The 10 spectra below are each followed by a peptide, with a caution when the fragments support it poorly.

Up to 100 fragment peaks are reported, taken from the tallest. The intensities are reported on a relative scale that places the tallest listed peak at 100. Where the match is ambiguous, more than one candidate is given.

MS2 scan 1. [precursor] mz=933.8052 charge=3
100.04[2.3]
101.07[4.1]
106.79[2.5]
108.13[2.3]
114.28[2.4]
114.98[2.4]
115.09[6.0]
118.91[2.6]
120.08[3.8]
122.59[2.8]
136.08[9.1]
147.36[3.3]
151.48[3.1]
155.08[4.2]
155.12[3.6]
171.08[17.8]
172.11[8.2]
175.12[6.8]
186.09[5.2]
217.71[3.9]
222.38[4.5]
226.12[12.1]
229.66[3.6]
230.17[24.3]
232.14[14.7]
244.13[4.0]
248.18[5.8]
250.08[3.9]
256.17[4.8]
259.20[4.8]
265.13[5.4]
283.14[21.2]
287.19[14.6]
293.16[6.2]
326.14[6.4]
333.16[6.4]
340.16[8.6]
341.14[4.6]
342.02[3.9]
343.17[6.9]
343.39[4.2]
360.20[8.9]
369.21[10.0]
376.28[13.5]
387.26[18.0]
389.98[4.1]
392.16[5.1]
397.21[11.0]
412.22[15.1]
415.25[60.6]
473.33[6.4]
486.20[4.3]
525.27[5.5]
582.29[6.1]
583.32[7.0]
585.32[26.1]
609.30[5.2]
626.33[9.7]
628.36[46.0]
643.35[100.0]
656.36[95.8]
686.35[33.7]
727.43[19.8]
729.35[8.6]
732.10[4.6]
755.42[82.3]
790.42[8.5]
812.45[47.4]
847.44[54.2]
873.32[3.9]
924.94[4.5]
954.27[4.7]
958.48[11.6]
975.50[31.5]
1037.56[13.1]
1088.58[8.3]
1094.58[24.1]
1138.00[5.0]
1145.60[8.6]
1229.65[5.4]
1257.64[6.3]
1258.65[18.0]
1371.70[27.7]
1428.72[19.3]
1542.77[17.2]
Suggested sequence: [TMT6plex]-GQP[Oxidation]GAVGPQGYNGP[Oxidation]P[Oxidation]GLQGFP[Oxidation]GLQGR (prob. 0.75); alternatively something unlisted (prob. 0.25)
Fragment annotation: {"101.07": "immonium Q", "120.08": "immonium F", "136.08": "immonium Y", "155.08": "int. GP", "171.08": "int. P[Oxidation]G", "175.12": "y(1)", "186.09": "int. QG", "226.12": "int. PQ", "230.17": "whole tag", "232.14": "y(2)", "259.20": "a(1)", "283.14": "int. GPQ", "287.19": "b(1)", "333.16": "int. QGF", "340.16": "int. GPQG", "341.14": "int. GP[Oxidation]P[Oxidation]G", "343.17": "y(3)-17", "360.20": "y(3)", "387.26": "a(2)", "392.16": "int. GYNG", "397.21": "int. P[Oxidation]P[Oxidation]GL", "412.22": "int. P[Oxidation]GLQ", "415.25": "b(2)", "525.27": "int. P[Oxidation]P[Oxidation]GLQ", "582.29": "int. P[Oxidation]P[Oxidation]GLQG", "585.32": "b(4)", "626.33": "y(6)-17", "628.36": "a(5)", "643.35": "y(6)", "656.36": "b(5)", "686.35": "y(13)^2", "727.43": "a(6)", "755.42": "b(6)", "790.42": "y(7)", "812.45": "b(7)", "847.44": "y(8)", "958.48": "y(9)-17", "975.50": "y(9)", "1037.56": "b(9)", "1088.58": "y(10)", "1094.58": "b(10)", "1145.60": "y(11)", "1229.65": "a(11)", "1257.64": "b(11)", "1258.65": "y(12)", "1542.77": "y(15)"}

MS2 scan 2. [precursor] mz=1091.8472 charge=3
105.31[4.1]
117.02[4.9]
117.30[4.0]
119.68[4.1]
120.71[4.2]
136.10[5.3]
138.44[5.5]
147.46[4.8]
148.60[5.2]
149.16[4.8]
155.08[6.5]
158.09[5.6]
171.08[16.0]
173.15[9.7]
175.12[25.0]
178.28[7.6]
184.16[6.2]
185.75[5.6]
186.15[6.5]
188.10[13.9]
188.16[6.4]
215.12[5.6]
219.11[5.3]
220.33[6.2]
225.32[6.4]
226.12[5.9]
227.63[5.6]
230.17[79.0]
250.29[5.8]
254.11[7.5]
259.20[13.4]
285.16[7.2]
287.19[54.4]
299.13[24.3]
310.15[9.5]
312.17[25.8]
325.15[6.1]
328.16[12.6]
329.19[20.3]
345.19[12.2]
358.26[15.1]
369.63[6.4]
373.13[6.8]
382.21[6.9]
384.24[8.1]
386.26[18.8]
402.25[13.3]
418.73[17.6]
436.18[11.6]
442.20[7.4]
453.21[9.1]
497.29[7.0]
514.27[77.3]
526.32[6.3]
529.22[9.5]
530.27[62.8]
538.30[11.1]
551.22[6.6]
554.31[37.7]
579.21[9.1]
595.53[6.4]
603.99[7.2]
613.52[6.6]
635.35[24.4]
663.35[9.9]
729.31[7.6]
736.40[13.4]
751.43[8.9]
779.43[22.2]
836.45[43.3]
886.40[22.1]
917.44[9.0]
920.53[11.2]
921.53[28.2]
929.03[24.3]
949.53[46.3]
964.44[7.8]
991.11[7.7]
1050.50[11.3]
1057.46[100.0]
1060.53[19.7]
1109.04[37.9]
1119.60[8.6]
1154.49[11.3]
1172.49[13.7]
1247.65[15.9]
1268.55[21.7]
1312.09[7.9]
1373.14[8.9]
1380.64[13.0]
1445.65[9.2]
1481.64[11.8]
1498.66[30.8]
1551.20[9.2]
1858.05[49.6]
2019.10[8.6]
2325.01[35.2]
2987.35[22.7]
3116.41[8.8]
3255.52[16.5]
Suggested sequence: [TMT6plex]-GPP[Oxidation]GPQGLP[Oxidation]GQP[Oxidation]GTAGEP[Oxidation]GRDGNP[Oxidation]GSDGQPGR (prob. 0.65); alternatively [TMT6plex]-GPP[Oxidation]GPQGLP[Oxidation]GQP[Oxidation]GTAGEP[Oxidation]GRDGNPGSDGQP[Oxidation]GR (prob. 0.10); alternatively something unlisted (prob. 0.25)
Fragment annotation, taking the likeliest candidate: {"155.08": "int. GP", "158.09": "y(1)-17", "171.08": "int. P[Oxidation]G", "175.12": "y(1)", "226.12": "int. PQ", "230.17": "whole tag", "259.20": "a(1)", "287.19": "b(1)", "299.13": "int. P[Oxidation]GQ", "312.17": "y(3)-17", "329.19": "y(3)", "373.13": "int. P[Oxidation]GSD", "384.24": "b(2)", "442.20": "int. P[Oxidation]GRD", "453.21": "int. P[Oxidation]GPQG", "497.29": "b(3)", "514.27": "y(5)", "526.32": "a(4)", "529.22": "int. P[Oxidation]GTAGE", "554.31": "b(4)", "751.43": "a(6)", "779.43": "b(6)", "836.45": "b(7)", "886.40": "y(9)", "921.53": "a(8)", "949.53": "b(8)", "1057.46": "y(11)", "1109.04": "b(21)^2", "1119.60": "b(10)", "1154.49": "y(12)-18", "1172.49": "y(12)", "1247.65": "b(11)", "1312.09": "y(27)^2", "1380.64": "b(27)^2", "1445.65": "y(30)^2", "1481.64": "y(15)-17", "1498.66": "y(15)", "2325.01": "y(24)", "2987.35": "y(31)"}

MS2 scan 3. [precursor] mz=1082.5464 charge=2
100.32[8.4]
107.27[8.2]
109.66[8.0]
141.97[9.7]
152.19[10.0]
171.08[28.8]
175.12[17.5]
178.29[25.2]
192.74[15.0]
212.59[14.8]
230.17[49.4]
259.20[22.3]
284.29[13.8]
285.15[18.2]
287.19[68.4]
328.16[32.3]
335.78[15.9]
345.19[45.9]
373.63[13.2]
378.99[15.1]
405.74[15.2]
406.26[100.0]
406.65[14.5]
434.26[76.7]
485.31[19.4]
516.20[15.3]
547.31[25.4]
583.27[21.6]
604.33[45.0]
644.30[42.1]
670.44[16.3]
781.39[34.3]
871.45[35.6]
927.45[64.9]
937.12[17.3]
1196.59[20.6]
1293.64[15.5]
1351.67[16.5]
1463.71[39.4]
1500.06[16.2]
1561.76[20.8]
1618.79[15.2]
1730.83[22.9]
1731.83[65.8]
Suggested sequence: [TMT6plex]-GFP[Oxidation]GPP[Oxidation]GPP[Oxidation]GVP[Oxidation]GLP[Oxidation]GEP[Oxidation]GR (prob. 0.75); alternatively something unlisted (prob. 0.25)
Fragment annotation: {"171.08": "int. P[Oxidation]G", "175.12": "y(1)", "230.17": "whole tag", "259.20": "a(1)", "287.19": "b(1)", "328.16": "y(3)-17", "345.19": "y(3)", "406.26": "a(2)", "434.26": "b(2)", "547.31": "b(3)", "583.27": "int. P[Oxidation]GLP[Oxidation]GE", "604.33": "b(4)", "644.30": "y(6)", "871.45": "b(7)", "927.45": "y(9)", "1196.59": "y(12)", "1293.64": "y(13)", "1463.71": "y(15)", "1730.83": "y(18)"}

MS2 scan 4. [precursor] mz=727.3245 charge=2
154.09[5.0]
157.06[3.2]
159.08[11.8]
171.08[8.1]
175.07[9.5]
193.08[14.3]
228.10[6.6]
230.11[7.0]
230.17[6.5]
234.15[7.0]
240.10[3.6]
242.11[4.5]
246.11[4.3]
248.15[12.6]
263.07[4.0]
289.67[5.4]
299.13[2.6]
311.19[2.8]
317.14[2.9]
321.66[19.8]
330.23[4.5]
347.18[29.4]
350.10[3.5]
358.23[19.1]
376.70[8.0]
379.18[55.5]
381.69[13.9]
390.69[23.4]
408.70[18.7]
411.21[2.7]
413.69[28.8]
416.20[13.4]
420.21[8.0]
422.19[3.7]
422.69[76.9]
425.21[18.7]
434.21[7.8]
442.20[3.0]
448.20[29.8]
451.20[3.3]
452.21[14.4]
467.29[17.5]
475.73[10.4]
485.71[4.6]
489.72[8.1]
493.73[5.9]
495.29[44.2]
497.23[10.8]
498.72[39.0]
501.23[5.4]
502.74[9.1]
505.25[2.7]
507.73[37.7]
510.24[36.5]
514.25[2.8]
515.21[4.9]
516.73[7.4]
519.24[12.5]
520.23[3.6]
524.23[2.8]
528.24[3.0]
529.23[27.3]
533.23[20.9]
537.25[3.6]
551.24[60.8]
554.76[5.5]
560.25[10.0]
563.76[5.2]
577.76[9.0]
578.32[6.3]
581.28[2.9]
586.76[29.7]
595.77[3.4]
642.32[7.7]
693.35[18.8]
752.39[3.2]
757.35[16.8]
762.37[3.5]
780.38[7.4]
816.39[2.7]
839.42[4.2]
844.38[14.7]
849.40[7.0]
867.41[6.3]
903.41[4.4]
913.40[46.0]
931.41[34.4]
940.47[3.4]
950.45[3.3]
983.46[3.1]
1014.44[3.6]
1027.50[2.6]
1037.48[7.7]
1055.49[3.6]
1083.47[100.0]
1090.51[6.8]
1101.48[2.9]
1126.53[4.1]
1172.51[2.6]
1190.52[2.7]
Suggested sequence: [TMT6plex]-QHM[Oxidation]DSSTSAASS (prob. 0.99)
Elemental formula: C53[13C]4H93N16[15N]O25S | Calculated mass: 1452.6354 Da | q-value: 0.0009 | Protein match: Ribonuclease pancreatic (RNASE1, P61823) | Location: 37-48
Fragment annotation: {"175.07": "y(2)-18", "193.08": "y(2)", "230.11": "int. SAA", "230.17": "whole tag", "246.11": "y(3)-18", "317.14": "y(4)-18", "330.23": "a(1)", "350.10": "int. M[Oxidation]DS", "358.23": "b(1)", "467.29": "a(2)", "495.29": "b(2)", "507.73": "b(7)-18^2", "516.73": "b(7)^2", "551.24": "b(8)-18^2", "560.25": "b(8)^2", "578.32": "b(3)-64", "586.76": "b(9)-18^2", "595.77": "b(9)^2", "642.32": "b(3)", "693.35": "b(4)-64", "757.35": "b(4)", "780.38": "b(5)-64", "816.39": "a(5)", "844.38": "b(5)", "867.41": "b(6)-64", "903.41": "a(6)", "913.40": "b(6)-18", "931.41": "b(6)", "1014.44": "b(7)-18", "1055.49": "b(8)-64", "1101.48": "b(8)-18", "1126.53": "b(9)-64", "1172.51": "b(9)-18", "1190.52": "b(9)"}

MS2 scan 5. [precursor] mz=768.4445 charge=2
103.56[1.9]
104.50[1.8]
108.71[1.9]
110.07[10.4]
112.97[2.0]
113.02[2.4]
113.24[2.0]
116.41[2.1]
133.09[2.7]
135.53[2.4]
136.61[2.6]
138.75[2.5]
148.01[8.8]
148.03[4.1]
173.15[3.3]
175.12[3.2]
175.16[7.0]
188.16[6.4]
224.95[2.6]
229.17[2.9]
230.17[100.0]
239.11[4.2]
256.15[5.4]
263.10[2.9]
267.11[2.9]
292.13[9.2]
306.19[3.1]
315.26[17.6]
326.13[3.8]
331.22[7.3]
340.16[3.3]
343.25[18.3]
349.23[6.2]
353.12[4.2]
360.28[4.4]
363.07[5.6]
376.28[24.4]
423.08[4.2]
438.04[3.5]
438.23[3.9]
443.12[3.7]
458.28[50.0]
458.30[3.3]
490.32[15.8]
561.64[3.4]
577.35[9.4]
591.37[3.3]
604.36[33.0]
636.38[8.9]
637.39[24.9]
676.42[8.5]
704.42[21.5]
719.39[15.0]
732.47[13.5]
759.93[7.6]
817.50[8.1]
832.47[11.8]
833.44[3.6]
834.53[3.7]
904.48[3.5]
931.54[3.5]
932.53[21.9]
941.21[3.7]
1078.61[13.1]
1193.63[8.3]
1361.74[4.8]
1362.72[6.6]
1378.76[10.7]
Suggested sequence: [TMT6plex]-IN[Deamidated]FVIDNNK[TMT6plex] (prob. 0.99)
Elemental formula: C64[13C]8H116N14[15N]2O20 | Calculated mass: 1534.8761 Da | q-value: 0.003 | Protein match: Cold shock domain-containing protein E1 (Csde1, Q91W50) | Location: 158-166
Fragment annotation: {"230.17": "whole tag", "263.10": "int. N[Deamidated]F", "315.26": "a(1)", "343.25": "b(1)", "376.28": "y(1)", "458.28": "b(2)", "490.32": "y(2)", "577.35": "a(3)", "604.36": "y(3)", "676.42": "a(4)", "704.42": "b(4)", "719.39": "y(4)", "759.93": "p-17^2", "817.50": "b(5)", "832.47": "y(5)", "931.54": "y(6)", "932.53": "b(6)", "1078.61": "y(7)", "1193.63": "y(8)"}

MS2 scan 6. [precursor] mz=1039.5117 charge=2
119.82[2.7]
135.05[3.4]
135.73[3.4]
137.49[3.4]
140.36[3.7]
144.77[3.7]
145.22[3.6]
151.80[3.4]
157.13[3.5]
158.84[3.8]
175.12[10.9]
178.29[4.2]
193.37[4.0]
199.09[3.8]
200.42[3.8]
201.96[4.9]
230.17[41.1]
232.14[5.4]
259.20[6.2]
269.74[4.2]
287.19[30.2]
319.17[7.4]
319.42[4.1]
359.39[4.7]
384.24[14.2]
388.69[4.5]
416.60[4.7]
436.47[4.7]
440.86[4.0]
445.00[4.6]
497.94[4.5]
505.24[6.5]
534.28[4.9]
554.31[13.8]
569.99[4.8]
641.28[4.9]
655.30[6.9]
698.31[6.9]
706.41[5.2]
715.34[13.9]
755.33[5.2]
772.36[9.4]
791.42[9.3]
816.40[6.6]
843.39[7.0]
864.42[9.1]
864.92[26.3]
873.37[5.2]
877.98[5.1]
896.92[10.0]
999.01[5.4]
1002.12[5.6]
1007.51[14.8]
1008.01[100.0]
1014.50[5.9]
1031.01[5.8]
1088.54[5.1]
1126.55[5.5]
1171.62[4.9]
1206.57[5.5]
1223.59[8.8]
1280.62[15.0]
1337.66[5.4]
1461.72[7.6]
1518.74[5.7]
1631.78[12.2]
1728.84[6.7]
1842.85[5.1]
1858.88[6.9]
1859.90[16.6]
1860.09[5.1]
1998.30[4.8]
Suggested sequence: [TMT6plex]-GPP[Oxidation]GPM[Oxidation]GPP[Oxidation]GLAGPP[Oxidation]GESGR (prob. 0.55); alternatively [TMT6plex]-GPP[Oxidation]GP[Oxidation]MGPP[Oxidation]GLAGPP[Oxidation]GESGR (prob. 0.15); alternatively something unlisted (prob. 0.30)
Fragment annotation, taking the likeliest candidate: {"175.12": "y(1)", "230.17": "whole tag", "232.14": "y(2)", "259.20": "a(1)", "287.19": "b(1)", "319.17": "y(3)", "384.24": "b(2)", "505.24": "y(5)", "554.31": "b(4)", "698.31": "y(7)-17", "715.34": "y(7)", "755.33": "y(8)-17", "772.36": "y(8)", "791.42": "b(7)-64", "843.39": "y(9)", "1007.51": "p-64^2", "1126.55": "y(12)", "1171.62": "b(11)-64", "1206.57": "y(13)-17", "1223.59": "y(13)", "1280.62": "y(14)"}

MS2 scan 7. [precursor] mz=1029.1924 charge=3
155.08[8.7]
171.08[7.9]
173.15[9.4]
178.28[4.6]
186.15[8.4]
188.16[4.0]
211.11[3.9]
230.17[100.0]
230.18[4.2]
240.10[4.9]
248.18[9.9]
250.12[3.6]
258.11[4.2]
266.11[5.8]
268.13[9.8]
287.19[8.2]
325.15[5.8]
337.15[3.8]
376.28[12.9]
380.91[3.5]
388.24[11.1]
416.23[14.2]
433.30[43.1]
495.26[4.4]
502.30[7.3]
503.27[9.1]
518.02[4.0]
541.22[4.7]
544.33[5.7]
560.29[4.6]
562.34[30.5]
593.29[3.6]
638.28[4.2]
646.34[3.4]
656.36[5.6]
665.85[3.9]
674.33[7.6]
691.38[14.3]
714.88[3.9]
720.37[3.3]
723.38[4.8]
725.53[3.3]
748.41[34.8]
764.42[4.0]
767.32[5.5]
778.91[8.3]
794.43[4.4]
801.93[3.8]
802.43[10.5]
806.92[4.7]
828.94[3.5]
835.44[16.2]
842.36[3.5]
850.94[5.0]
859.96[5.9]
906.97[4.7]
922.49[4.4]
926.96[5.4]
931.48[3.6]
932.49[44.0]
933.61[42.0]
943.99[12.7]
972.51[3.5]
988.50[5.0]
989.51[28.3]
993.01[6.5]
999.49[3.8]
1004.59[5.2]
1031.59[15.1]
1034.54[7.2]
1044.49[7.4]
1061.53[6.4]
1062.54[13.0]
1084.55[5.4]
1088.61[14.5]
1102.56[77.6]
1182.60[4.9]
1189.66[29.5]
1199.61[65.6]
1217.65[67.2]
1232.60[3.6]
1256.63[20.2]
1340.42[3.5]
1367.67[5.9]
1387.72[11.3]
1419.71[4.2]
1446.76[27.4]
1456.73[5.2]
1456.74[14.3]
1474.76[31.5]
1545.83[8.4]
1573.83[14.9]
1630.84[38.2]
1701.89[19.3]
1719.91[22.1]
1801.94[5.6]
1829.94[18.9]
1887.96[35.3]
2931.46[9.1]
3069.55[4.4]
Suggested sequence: [TMT6plex]-GESGNK[TMT6plex]GEP[Oxidation]GSVGAQGPP[Oxidation]GPSGEEGK[TMT6plex] (prob. 0.75); alternatively something unlisted (prob. 0.25)
Fragment annotation: {"155.08": "int. GP", "171.08": "int. P[Oxidation]G", "211.11": "int. PP[Oxidation]", "230.17": "whole tag", "240.10": "int. P[Oxidation]GS-18", "258.11": "int. P[Oxidation]GS", "268.13": "int. GPP[Oxidation]", "287.19": "b(1)", "325.15": "int. GPP[Oxidation]G", "376.28": "y(1)", "388.24": "a(2)", "416.23": "b(2)", "433.30": "y(2)", "495.26": "y(8)^2", "503.27": "b(3)", "541.22": "int. P[Oxidation]GPSGE", "544.33": "y(3)-18", "560.29": "b(4)", "562.34": "y(3)", "646.34": "a(5)", "665.85": "b(9)^2", "674.33": "b(5)", "691.38": "y(4)", "748.41": "y(5)", "806.92": "b(13)-18^2", "835.44": "y(6)", "906.97": "b(15)-17^2", "932.49": "y(7)", "943.99": "b(16)^2", "989.51": "y(8)", "999.49": "y(19)^2", "1031.59": "b(6)", "1084.55": "y(9)-18", "1088.61": "b(7)", "1102.56": "y(9)", "1189.66": "a(8)", "1199.61": "y(10)", "1217.65": "b(8)", "1256.63": "y(11)", "1367.67": "y(12)-17", "1387.72": "b(10)", "1446.76": "a(11)", "1456.74": "b(11)-18", "1474.76": "b(11)", "1545.83": "a(12)", "1573.83": "b(12)", "1630.84": "b(13)", "1701.89": "b(14)", "1801.94": "a(15)", "1829.94": "b(15)"}

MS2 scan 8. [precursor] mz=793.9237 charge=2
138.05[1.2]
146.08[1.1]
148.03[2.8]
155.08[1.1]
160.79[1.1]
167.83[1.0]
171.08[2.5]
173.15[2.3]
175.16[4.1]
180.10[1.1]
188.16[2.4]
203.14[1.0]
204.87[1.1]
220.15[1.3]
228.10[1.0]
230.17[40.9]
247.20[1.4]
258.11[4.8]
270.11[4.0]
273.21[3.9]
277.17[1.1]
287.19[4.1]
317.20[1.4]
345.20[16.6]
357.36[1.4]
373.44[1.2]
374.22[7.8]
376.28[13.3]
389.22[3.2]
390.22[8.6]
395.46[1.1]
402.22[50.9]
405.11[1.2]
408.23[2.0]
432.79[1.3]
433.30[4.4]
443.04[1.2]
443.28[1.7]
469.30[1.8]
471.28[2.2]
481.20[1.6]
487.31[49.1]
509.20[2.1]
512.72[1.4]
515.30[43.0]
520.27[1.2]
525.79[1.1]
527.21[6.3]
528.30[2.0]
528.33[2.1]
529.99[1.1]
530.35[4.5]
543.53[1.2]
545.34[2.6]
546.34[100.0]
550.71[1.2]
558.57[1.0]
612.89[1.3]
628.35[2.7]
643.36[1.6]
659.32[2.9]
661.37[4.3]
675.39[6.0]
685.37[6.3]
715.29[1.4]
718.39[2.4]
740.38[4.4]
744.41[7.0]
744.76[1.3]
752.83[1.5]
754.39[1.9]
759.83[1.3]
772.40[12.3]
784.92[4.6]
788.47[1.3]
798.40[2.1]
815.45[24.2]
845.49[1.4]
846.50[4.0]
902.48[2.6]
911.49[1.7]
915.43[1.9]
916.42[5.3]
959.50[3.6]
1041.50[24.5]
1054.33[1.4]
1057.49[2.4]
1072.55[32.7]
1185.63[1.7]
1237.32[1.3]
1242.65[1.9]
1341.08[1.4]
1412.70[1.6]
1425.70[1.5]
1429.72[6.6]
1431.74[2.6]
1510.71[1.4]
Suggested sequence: [TMT6plex]-DGIP[Oxidation]GSPGDP[Oxidation]GK[TMT6plex] (prob. 0.75); alternatively something unlisted (prob. 0.25)
Fragment annotation: {"155.08": "int. PG", "171.08": "int. P[Oxidation]G", "230.17": "whole tag", "258.11": "int. P[Oxidation]GS", "270.11": "int. PGD", "317.20": "a(1)", "345.20": "b(1)", "374.22": "a(2)", "376.28": "y(1)", "402.22": "b(2)", "408.23": "y(6)^2", "433.30": "y(2)", "487.31": "a(3)", "515.30": "b(3)", "527.21": "int. P[Oxidation]GSPGD", "528.33": "y(3)-18", "546.34": "y(3)", "628.35": "b(4)", "643.36": "y(4)-18", "661.37": "y(4)", "685.37": "b(5)", "718.39": "y(5)", "744.41": "a(6)", "754.39": "b(6)-18", "772.40": "b(6)", "784.92": "p-18^2", "815.45": "y(6)", "902.48": "y(7)", "959.50": "y(8)", "1041.50": "b(9)", "1072.55": "y(9)", "1185.63": "y(10)", "1242.65": "y(11)"}

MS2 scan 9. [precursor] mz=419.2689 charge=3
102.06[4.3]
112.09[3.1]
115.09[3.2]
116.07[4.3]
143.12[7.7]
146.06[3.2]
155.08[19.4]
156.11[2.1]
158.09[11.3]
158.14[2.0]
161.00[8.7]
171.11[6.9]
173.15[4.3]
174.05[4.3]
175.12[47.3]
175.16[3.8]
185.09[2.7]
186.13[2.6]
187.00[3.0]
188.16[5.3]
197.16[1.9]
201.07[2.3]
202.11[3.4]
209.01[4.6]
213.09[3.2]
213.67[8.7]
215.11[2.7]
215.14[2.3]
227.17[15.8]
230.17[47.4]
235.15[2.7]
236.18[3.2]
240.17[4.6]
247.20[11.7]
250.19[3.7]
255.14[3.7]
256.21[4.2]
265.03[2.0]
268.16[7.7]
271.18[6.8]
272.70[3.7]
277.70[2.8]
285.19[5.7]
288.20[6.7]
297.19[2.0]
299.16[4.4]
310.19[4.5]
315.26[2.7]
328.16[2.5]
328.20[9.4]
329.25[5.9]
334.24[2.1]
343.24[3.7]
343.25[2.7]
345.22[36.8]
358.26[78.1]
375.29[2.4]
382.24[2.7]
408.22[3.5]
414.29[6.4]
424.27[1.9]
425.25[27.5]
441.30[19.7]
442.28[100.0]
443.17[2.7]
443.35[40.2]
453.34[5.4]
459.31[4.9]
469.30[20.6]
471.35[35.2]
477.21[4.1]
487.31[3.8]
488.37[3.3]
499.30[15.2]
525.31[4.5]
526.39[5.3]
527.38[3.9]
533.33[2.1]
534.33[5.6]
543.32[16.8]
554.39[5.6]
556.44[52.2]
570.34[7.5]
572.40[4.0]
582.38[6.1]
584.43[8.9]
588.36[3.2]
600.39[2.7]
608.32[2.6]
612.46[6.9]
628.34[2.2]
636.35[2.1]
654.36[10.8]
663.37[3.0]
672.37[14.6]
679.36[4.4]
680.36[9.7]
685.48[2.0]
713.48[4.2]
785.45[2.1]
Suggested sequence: [TMT6plex]-KIIETPGIR (prob. 0.50); alternatively K[TMT6plex]IIETPGIR (prob. 0.45)
Protein match: Leucine-rich PPR motif-containing protein, mitochondrial (Lrpprc, Q6PB66) | Location: 908-916
Fragment annotation, taking the likeliest candidate: {"102.06": "immonium E", "112.09": "immonium R-17", "143.12": "int. GI-28", "155.08": "int. PG", "158.09": "y(1)-17", "171.11": "int. GI", "175.12": "y(1)", "227.17": "b(2)-18^2", "230.17": "whole tag", "236.18": "b(2)^2", "268.16": "int. PGI", "271.18": "y(2)-17", "288.20": "y(2)", "328.20": "y(3)-17", "345.22": "y(3)", "358.26": "b(1)", "425.25": "y(4)-17", "442.28": "y(4)", "443.35": "a(2)", "453.34": "b(2)-18", "471.35": "b(2)", "525.31": "y(5)-18", "543.32": "y(5)", "556.44": "a(3)", "584.43": "b(3)", "654.36": "y(6)-18", "672.37": "y(6)", "685.48": "a(4)", "713.48": "b(4)", "785.45": "y(7)"}

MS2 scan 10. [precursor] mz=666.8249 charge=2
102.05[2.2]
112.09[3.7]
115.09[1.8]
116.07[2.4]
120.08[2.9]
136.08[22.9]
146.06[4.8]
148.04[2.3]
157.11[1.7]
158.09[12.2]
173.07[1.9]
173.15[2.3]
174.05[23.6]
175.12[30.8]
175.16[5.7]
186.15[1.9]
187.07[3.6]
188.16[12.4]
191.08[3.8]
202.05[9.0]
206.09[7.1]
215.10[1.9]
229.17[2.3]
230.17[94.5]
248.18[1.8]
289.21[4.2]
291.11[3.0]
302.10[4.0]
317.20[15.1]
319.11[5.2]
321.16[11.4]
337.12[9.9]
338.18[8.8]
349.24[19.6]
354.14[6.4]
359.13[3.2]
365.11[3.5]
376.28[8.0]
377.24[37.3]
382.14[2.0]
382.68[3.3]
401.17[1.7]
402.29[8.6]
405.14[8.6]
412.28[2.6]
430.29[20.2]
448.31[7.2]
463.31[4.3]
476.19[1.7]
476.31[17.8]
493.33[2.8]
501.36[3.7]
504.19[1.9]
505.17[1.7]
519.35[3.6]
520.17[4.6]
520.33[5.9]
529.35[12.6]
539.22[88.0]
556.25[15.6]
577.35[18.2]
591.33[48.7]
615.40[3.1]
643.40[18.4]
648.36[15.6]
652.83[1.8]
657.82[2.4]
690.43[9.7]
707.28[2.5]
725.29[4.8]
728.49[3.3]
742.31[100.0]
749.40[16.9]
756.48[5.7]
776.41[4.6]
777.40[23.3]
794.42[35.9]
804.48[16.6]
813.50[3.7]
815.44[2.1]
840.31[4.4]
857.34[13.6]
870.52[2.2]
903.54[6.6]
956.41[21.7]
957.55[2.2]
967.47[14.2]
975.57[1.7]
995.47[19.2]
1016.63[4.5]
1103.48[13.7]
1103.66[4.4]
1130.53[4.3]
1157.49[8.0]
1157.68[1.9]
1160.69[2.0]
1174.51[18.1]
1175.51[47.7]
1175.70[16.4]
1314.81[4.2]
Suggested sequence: [TMT6plex]-FVDGEW[Dioxidation]YR (prob. 0.90)
Elemental formula: C59[13C]4H86N13[15N]O18 | Calculated mass: 1331.6349 Da | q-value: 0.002 | Protein match: Staphylococcal nuclease domain-containing protein 1 (Snd1, Q78PY7) | Location: 740-747
Fragment annotation: {"102.05": "immonium E", "112.09": "immonium R-17", "120.08": "immonium F", "136.08": "immonium Y", "157.11": "y(1)-18", "158.09": "y(1)-17", "175.12": "y(1)", "187.07": "int. GE", "215.10": "int. VD", "230.17": "whole tag", "302.10": "int. DGE", "321.16": "y(2)-17", "338.18": "y(2)", "349.24": "a(1)", "354.14": "int. W[Dioxidation]Y-28", "377.24": "b(1)", "382.14": "int. W[Dioxidation]Y", "401.17": "int. VDGE", "405.14": "int. GEW[Dioxidation]", "448.31": "a(2)", "476.31": "b(2)", "520.17": "int. DGEW[Dioxidation]", "539.22": "y(3)-17", "556.25": "y(3)", "591.33": "b(3)", "648.36": "b(4)", "657.82": "p-18^2", "725.29": "y(5)-17", "742.31": "y(5)", "749.40": "a(5)", "777.40": "b(5)", "840.31": "y(6)-17", "857.34": "y(6)", "956.41": "y(7)", "967.47": "a(6)", "995.47": "b(6)"}

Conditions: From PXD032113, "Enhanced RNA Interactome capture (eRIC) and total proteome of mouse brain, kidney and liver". The sample is from Mus musculus. The digestion used trypsin. Data acquired on Orbitrap Fusion Lumos.